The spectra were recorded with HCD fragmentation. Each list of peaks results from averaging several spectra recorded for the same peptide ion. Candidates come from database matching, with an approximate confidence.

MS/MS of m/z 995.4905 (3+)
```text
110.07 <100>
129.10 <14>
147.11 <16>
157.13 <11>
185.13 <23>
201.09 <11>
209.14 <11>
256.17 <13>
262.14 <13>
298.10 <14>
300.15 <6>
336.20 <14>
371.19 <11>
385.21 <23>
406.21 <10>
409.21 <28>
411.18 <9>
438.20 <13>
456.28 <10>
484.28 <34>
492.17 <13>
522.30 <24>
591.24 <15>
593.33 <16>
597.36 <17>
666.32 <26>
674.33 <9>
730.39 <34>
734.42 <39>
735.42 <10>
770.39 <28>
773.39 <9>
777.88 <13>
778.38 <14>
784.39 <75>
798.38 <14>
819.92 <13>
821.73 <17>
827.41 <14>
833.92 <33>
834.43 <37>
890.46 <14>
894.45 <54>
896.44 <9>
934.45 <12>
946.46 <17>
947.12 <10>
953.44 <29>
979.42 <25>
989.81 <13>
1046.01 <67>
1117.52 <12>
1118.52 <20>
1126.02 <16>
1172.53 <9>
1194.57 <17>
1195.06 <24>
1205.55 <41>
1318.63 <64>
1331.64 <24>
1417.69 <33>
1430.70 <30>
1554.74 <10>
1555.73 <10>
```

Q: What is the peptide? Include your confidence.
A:
- LAAEVLHC[Carbamidomethyl]PPQDVHVISGDTDHALFDK [0.99]

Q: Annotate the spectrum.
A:
| m/z | ion |
|---|---|
| 110.07 | immonium H |
| 129.10 | y1-H2O |
| 147.11 | y1 |
| 157.13 | a2 |
| 185.13 | b2 |
| 201.09 | int AE |
| 256.17 | b3 |
| 262.14 | y2 |
| 298.10 | int HC[Carbamidomethyl] |
| 300.15 | int AEV |
| 336.20 | int VHV |
| 371.19 | int AAEV |
| 385.21 | b4 |
| 409.21 | y3 |
| 411.18 | int LHC[Carbamidomethyl] |
| 438.20 | int PPQD |
| 456.28 | a5 |
| 484.28 | b5 |
| 522.30 | y4 |
| 593.33 | y5 |
| 597.36 | b6 |
| 666.32 | b12++ |
| 674.33 | int PPQDVH |
| 730.39 | y6 |
| 734.42 | b7 |
| 735.42 | b7 iso1 |
| 777.88 | y14++ |
| 778.38 | y14++ iso1 |
| 784.39 | b14++ |
| 827.41 | y15++ |
| 833.92 | b15++ |
| 834.43 | b15++ iso1 |
| 890.46 | b16++ |
| 894.45 | b8 |
| 946.46 | y8 |
| 989.81 | p-NH3+++ |
| 1046.01 | y19++ |
| 1117.52 | y20-NH3++ |
| 1118.52 | y10 |
| 1126.02 | y20++ |
| 1194.57 | y21++ |
| 1195.06 | y21++ iso1 |
| 1205.55 | y11 |
| 1318.63 | y12 |
| 1331.64 | b12 |
| 1417.69 | y13 |
| 1430.70 | b13 |
| 1554.74 | y14 |
| 1555.73 | y14 iso1 |

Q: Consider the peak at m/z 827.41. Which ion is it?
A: m/z 827.41 is assigned as y15++, that is, the last 15 residues (VHVISGDTDHALFDK), charge 2+.

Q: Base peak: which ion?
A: m/z 110.07 = immonium H; the immonium ion of histidine.

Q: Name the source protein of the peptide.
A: Probable hypoxanthine oxidase XdhD (xdhD, Q46814), residues 697 to 723.

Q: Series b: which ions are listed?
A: b2, b3, b4, b5, b6, b7, b8, b12, b13, b14, b15 and b16.